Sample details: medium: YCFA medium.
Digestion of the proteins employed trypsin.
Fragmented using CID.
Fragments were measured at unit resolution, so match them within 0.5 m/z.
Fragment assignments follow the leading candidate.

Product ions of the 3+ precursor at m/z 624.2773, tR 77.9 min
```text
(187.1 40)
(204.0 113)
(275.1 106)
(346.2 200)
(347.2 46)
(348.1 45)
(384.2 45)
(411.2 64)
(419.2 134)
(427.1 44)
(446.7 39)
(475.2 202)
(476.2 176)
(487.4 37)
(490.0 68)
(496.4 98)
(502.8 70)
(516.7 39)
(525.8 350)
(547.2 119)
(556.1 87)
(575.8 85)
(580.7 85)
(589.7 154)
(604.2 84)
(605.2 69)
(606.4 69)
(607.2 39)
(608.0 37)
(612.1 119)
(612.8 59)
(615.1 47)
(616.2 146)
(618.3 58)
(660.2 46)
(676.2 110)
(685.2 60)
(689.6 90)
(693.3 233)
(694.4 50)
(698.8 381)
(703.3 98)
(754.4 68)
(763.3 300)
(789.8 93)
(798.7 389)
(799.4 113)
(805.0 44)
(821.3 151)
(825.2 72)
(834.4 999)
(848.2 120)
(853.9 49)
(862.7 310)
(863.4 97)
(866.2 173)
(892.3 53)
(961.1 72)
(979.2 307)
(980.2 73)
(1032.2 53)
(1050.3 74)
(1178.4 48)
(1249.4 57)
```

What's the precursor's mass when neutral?
The neutral mass is 1869.810 Da, from (m/z − 1.00728) × 3.

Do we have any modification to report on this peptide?
None.

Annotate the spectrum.
mz,ion
204.0,y2 +GQ
275.1,y3 +A
346.2,y4 +A
475.2,y5 +E
693.3,y7 +AF
821.3,y8 +Q
892.3,y9 +A
703.3,b5
866.2,b6 +Y
979.2,b7 +I
1050.3,b8 +A
525.8,b8^2
1178.4,b9 +Q
589.7,b9^2
1249.4,b10 +A
698.8,b11^2 +F
763.3,b12^2 +E
798.7,b13^2 +A
834.4,b14^2 +A
862.7,b15^2 +G
187.1,y2-NH3
604.2,y6-H2O
676.2,y7-NH3
427.1,b3-H2O
556.1,b4-H2O
685.2,b5-H2O
848.2,b6-H2O
516.7,b8-H2O^2
580.7,b9-H2O^2
616.2,b10-H2O^2
754.4,b12-H2O^2
789.8,b13-H2O^2
853.9,b15-H2O^2
618.3,precursor-H2O^3
694.4,y7+i
980.2,b7+i

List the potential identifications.
EEWEEYIAQAFEAAGQ (0.99)

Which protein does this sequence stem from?
AhpC/TSA family protein (SAMN02745229_03741, A0A1M6EJ78, Butyrivibrio fibrisolvens), residues 380 to 395.

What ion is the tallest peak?
The peak at m/z 834.4 is assigned to b14^2, which represents the first 14 residues (EEWEEYIAQAFEAA), charge 2+.

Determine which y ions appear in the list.
y2, y3, y4, y5, y7, y8 and y9.